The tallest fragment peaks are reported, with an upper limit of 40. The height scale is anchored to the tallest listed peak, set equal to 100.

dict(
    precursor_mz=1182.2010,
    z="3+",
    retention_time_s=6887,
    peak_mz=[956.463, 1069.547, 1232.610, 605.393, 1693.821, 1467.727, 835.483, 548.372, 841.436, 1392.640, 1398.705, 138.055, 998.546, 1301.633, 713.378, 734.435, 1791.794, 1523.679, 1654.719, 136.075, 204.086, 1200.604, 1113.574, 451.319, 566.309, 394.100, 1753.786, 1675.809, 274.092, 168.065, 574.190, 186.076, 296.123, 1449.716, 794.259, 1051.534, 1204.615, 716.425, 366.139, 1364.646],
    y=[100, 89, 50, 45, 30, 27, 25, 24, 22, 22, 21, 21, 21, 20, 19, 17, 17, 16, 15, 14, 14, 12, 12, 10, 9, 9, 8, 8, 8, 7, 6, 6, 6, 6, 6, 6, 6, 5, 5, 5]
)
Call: [+304.2071]-SSSFQDLYC[+57.0215]MMVPES[+79.9663]PTSDYTEGPK[+304.2071] (confident)
Modifications: a TMTpro tag on the N-terminus, carbamidomethylation on C9, phosphorylation on S15 and a TMTpro tag on K25
Molecular formula: C138[13C]14H233N30[15N]4O54PS3
Monoisotopic mass: 3543.5782 Da
Precursor mass error: +0.8 ppm
Cleavages seen: 19 of 24
Protein match: Diacylglycerol lipase-alpha (Dagla, Q5YLM1)
Position in protein: 929-953
Organism: Rattus norvegicus
Measured neutral mass: 3543.581 Da
Residues the ladder does not order: S1-S3, P13-S15, P16-T17
Matched peaks: 956.463 (b6), 1069.547 (b7), 1232.610 (b8), 605.393 (y3), 1693.821 (y13-H3PO4), 1467.727 (y11-H3PO4), 835.483 (y5), 548.372 (y2), 841.436 (b5), 1392.640 (b9), 1398.705 (y10), 998.546 (y6), 713.378 (b4), 734.435 (y4), 1791.794 (y13), 1523.679 (b10), 1654.719 (b11), 136.075 (imm Y), 1200.604 (y8), 1113.574 (y7), 451.319 (y1), 566.309 (b3), 394.100 (internal PES[+79.9663]), 1753.786 (b12), 1051.534 (b7-H2O), 1204.615 (a8), 716.425 (y4-H2O), 1364.646 (a9)

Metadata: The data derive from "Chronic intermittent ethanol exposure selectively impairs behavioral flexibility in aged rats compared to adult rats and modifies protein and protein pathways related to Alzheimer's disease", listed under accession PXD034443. Organism of origin: Rattus norvegicus. Conditions of this sample: material: hippocampus; time: aged (70 weeks old at start); extract: phosphopeptide enrichment; tmt mix: ethanol gavage and water gavage rats; fraction: 4. The enzyme used for digestion was trypsin. Acquisition was done on Q Exactive HF.